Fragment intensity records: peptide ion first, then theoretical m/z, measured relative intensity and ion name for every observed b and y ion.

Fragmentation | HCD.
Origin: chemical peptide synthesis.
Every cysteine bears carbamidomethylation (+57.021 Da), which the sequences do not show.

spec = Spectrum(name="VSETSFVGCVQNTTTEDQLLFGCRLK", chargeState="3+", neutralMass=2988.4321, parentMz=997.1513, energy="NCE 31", mz=np.array([147.113,187.108,260.197,416.298,417.198,504.230,576.329,633.350,651.298,750.367,780.419,790.909,841.433,893.503,898.454,962.483,1006.587,1012.018,1092.033,1120.544,1134.645,1170.078,1243.612,1249.672,1287.128,1337.652,1378.715,1479.762,1580.810,1681.858,1795.901,1923.959]), int=np.array([7.9,39.0,4.6,12.3,24.6,10.1,12.5,61.5,21.1,6.3,79.0,10.4,9.6,48.5,13.1,25.8,13.0,19.8,15.7,100.0,36.7,35.1,11.7,20.6,9.1,9.6,10.2,18.7,13.7,11.0,12.1,5.8]), label=["y1","b2","y2","y3","b4","b5","y4","y5","b6","b7","y6","y13++","y14++","y7","y15++","y16++","y8","y17++","y18++","y19++","y9","y20++","y21++","y10","y22++","y23++","y11","y12","y13","y14","y15","y16"])

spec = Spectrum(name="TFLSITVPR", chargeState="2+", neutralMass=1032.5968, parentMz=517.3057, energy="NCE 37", mz=np.array([175.119,249.123,272.172,362.207,371.240,449.239,472.288,585.372,672.404,785.488,932.556]), int=np.array([6.3,59.2,21.3,3.3,7.6,1.8,43.0,27.1,100.0,91.3,2.5]), label=["y1","b2","y2","b3","y3","b4","y4","y5","y6","y7","y8"])

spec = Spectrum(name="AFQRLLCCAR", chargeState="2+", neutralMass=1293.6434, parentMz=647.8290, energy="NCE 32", mz=np.array([175.119,219.113,246.156,308.682,347.171,406.187,474.747,503.272,525.255,538.776,566.217,612.310,616.357,679.301,729.441,792.385,889.471,948.487,1120.539]), int=np.array([81.7,27.0,12.3,4.2,11.0,28.1,8.2,41.2,6.9,20.4,73.9,11.4,14.2,78.0,44.6,100.0,39.7,4.0,38.3]), label=["y1","b2","y2","b5++","b3","y3","y7++","b4","b8++","y8++","y4","y9++","b5","y5","b6","y6","b7","y7","b9"])

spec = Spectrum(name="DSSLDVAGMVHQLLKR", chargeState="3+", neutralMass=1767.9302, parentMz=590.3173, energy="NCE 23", mz=np.array([175.119,203.066,290.098,403.182,447.288,512.808,518.209,541.319,576.837,617.278,626.371,683.885,688.315,740.427,783.943,827.459]), int=np.array([1.7,20.2,7.6,5.3,1.1,2.0,6.0,18.4,39.8,4.8,28.5,100.0,2.8,40.2,71.5,3.5]), label=["y1","b2","b3","b4","y7++","y8++","b5","y9++","y10++","b6","y11++","y12++","b7","y13++","y14++","y15++"])

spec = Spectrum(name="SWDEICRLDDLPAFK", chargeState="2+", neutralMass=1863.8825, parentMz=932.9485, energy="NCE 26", mz=np.array([147.113,274.119,294.181,365.218,462.271,518.188,575.355,645.775,674.358,690.382,702.317,738.879,750.843,786.362,796.393,805.409,859.896,1175.515,1234.625,1290.542,1403.626,1571.716,1718.784]), int=np.array([12.1,3.5,32.1,2.2,75.8,3.0,100.0,3.4,3.0,17.7,3.2,19.3,3.7,8.8,3.7,2.6,4.5,20.3,3.0,86.7,48.0,12.2,3.1]), label=["y1","b2","y2","y3","y4","b4","y5","b10++","y11++","y6","b11++","y12++","b12++","b13++","y13++","y7","b14++","b9","y10","b10","b11","b13","b14"])

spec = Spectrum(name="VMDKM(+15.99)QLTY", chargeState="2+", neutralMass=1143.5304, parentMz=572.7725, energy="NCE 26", mz=np.array([182.081,231.116,283.129,346.143,375.170,396.213,400.205,431.712,457.718,474.238,482.236,523.238,524.271,621.273,671.307,749.332,799.402,862.416,914.429,963.464,1045.469]), int=np.array([57.8,32.9,100.0,8.2,15.2,4.0,0.8,21.0,1.0,5.8,63.1,15.3,2.1,4.5,2.1,22.5,9.1,43.7,48.8,18.5,14.8]), label=["y1","b2","y2","b3","b6++","y3","y6++","b7++","y7++","b4","b8++","y8++","y4","b5","y5","b6","y6","b7","y7","b8","y8"])

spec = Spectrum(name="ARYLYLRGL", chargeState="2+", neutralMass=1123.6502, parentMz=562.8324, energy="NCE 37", mz=np.array([132.102,189.123,228.146,345.224,391.209,458.309,468.774,497.285,504.293,527.314,621.372,667.356,734.456,780.440,897.519]), int=np.array([11.5,16.2,23.5,13.6,6.5,15.5,32.3,4.9,29.2,7.5,71.1,66.1,52.5,32.1,100.0]), label=["y1","y2","b2","y3","b3","y4","b7++","b8++","b4","y8++","y5","b5","y6","b6","y7"])

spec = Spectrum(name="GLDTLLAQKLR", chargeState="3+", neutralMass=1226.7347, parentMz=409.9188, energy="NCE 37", mz=np.array([171.113,175.119,272.682,286.140,288.203,308.200,364.742,387.187,416.298,421.285,529.322,544.357,615.394,728.478,841.562]), int=np.array([18.2,32.7,1.0,3.4,10.7,9.4,12.5,0.8,17.7,3.5,1.0,28.3,100.0,72.4,15.1]), label=["b2","y1","y4++","b3","y2","y5++","y6++","b4","y3","y7++","y9++","y4","y5","y6","y7"])

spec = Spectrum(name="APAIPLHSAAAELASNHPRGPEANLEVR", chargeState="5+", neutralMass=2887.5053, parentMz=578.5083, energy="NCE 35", mz=np.array([169.097,175.119,240.134,274.187,353.218,394.227,403.230,429.745,458.913,465.264,516.314,525.938,549.617,563.355,570.810,587.311,619.336,630.357,687.865,701.394,730.373,744.887,776.060,788.403,823.922,829.435,846.105,858.483,872.449,880.464,927.489,929.520,944.985,980.503,981.519,984.511,1016.022,1051.541,1095.057,1163.586,1488.767]), int=np.array([100.0,34.7,25.4,77.0,5.3,4.9,10.3,9.6,3.9,5.5,10.3,4.3,8.2,2.5,4.6,5.8,97.9,17.1,35.2,15.4,3.0,27.2,11.1,82.5,94.4,1.9,6.5,4.9,7.0,40.9,7.2,4.7,22.6,18.3,12.9,12.1,15.9,17.6,26.6,3.9,2.1]), label=["b2","y1","b3","y2","b4","b8++","y3","b9++","y12+++","b10++","y4","y14+++","y15+++","b6","y10++","y16+++","y11++","y5","y12++","y6","y21+++","y13++","y22+++","y14++","y15++","b25+++","y24+++","b9","b26+++","y16++","y8","b10","y17++","y18++","b20++","y9","y19++","y20++","y21++","y22++","y13"])

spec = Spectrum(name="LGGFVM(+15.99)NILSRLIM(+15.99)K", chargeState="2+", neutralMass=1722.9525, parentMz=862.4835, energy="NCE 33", mz=np.array([147.113,171.113,228.134,294.148,375.203,407.232,602.829,676.417,763.449,876.534,989.618,1103.661,1250.696,1430.819]), int=np.array([39.0,16.8,25.5,100.0,65.9,29.0,26.9,25.7,36.2,92.4,24.0,35.3,61.0,32.4]), label=["y1","b2","b3","y2","b4","y3","b11++","y5","y6","y7","y8","y9","y10","b13"])

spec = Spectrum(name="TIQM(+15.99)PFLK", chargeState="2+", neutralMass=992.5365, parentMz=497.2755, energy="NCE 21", mz=np.array([147.113,215.139,260.197,343.198,390.210,407.265,446.752,490.233,504.318,651.353,734.354,779.412,847.438,892.496]), int=np.array([4.8,37.1,2.2,5.7,26.1,0.5,8.3,4.3,13.8,14.6,1.0,100.0,2.0,1.4]), label=["y1","b2","y2","b3","y6++","y3","y7++","b4","y4","y5","b6","y6","b7","y7"])

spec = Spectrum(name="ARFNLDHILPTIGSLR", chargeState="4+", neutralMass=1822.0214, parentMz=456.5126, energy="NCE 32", mz=np.array([114.576,175.119,188.121,216.632,273.174,288.203,372.224,375.235,426.903,427.717,432.257,484.259,489.257,540.801,545.341,589.327,602.341,639.851,646.388,717.368,854.427,967.511,1080.595]), int=np.array([0.3,13.6,1.5,1.8,1.6,6.8,1.0,10.5,1.8,65.7,100.0,51.6,2.6,46.6,15.9,3.1,1.3,4.0,1.1,11.2,16.6,7.7,6.3]), label=["b2++","y1","y3++","y4++","y5++","y2","y7++","y3","b11+++","b7++","y4","b8++","b4","b9++","y5","b10++","b5","b11++","y6","b6","b7","b8","b9"])

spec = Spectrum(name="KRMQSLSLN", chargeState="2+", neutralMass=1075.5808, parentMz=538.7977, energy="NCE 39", mz=np.array([133.061,246.145,272.655,285.203,316.171,333.177,372.713,416.229,472.771,544.302,631.334,744.419,831.451,944.535,948.493]), int=np.array([100.0,21.6,0.6,6.8,3.8,2.5,7.0,13.6,2.9,11.0,15.6,17.4,32.3,7.9,1.0]), label=["y1","y2","b4++","b2","b5++","y3","b6++","b7++","b8++","b4","b5","b6","b7","b8","y8"])

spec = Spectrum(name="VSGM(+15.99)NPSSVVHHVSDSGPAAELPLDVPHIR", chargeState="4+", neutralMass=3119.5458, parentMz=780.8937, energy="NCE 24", mz=np.array([175.119,187.108,261.661,311.195,391.165,473.777,505.208,522.315,530.319,565.258,597.609,602.260,621.288,621.383,644.967,674.327,687.981,689.292,725.676,736.410,775.357,834.064,847.384,849.494,872.789,887.460,910.803,931.429,946.547,966.947,978.822,1031.468,1059.631,1088.010,1188.674,1250.592,1300.126]), int=np.array([4.1,3.1,6.4,1.9,3.5,80.6,1.9,23.6,9.7,1.5,5.8,1.1,13.4,8.4,14.7,5.1,35.7,1.0,12.5,14.7,4.7,3.5,11.5,9.1,5.6,1.9,3.3,20.9,100.0,22.5,1.7,92.8,4.5,50.7,1.3,4.0,1.4]), label=["y1","b2","y4++","y5++","b4","y8++","b5","y4","y9++","b17+++","b18+++","b6","b19+++","y5","b20+++","b13++","b21+++","b7","b22+++","y6","b15++","b25+++","b17++","y7","y25+++","y17++","y26+++","b19++","y8","b20++","y28+++","b21++","y9","b22++","y10","b25++","b26++"])